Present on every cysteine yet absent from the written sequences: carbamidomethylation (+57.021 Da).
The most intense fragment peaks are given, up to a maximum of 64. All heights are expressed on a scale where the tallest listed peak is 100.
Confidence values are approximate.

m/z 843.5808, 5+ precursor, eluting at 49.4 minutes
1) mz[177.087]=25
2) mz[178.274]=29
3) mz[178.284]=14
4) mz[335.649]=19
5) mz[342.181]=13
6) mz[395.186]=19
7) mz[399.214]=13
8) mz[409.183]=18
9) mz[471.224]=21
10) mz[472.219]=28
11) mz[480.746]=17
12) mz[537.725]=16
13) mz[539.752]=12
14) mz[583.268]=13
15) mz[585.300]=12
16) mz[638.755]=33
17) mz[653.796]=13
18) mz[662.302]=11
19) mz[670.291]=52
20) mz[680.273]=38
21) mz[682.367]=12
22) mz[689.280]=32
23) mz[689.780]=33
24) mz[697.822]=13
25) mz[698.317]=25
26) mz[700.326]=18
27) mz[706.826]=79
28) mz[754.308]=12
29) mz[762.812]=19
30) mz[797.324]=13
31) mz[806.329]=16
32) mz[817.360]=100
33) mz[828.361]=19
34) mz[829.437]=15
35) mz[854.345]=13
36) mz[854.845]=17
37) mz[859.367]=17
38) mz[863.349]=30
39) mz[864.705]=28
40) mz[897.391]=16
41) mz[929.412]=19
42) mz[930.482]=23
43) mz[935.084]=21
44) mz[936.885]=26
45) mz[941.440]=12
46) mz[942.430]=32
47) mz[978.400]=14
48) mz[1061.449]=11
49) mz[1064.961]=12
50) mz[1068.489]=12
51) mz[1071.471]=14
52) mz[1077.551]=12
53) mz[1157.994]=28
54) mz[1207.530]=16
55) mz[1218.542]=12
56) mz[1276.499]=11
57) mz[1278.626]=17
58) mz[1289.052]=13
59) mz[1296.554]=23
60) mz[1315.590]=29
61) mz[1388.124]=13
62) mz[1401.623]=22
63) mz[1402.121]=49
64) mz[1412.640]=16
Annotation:
y2 +SA 177.09
y5 +HSA 472.22
y6 +I 585.30
y7 +D 700.33
y9 +NQ 942.43
y10 +E 1071.47
y11 +F 1218.54
y12 +P 1315.59
y13 +P 1412.64
y13²⁺ 706.83
b6 670.29
b6²⁺ 335.65
b7 +F 817.36
b7²⁺ 409.18
b9²⁺ +PC 537.73
b11 +SD 1276.50
b11²⁺ 638.76
b12²⁺ +T 689.28
b13²⁺ +F 762.81
b14²⁺ +S 806.33
b15²⁺ +N 863.35
b16²⁺ +F 936.89
b21²⁺ 1296.55
b21³⁺ 864.71
b23²⁺ +PL 1401.62
y13-H2O²⁺ 697.82
y13-NH3²⁺ 698.32
b8-NH3 897.39
b12-H2O²⁺ 680.27
b14-H2O²⁺ 797.32
b15-H2O²⁺ 854.35
b15-NH3²⁺ 854.85
b17-H2O²⁺ 978.40
internal PPF 342.18
internal PPFE 471.22
b12²⁺ M+1 689.78
b23²⁺ M+1 1402.12
Best match: RSHSSDFPCSDTFSNFTFWREPLPPFENQDIHSASA - very strong
PTMs: only the fixed ones | Formula: C187H261N51O60S | Mass error: +0.4 ppm | Explained intensity: 70% | Bond coverage: 19 of 35 | From protein: Phosphatidate phosphatase LPIN1 (LPIN1, Q14693) | Species: Homo sapiens | Observed mass: 4212.868 Da

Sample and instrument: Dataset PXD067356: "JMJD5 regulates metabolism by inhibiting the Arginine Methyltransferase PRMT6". The study's record names Homo sapiens and Mus musculus. Recorded for this sample: genotype: JMJD5 catalytically dead mutant. Peptides were produced with trypsin as the protease. Tandem mass spectra were obtained on Orbitrap Fusion Lumos by means of HCD fragmentation.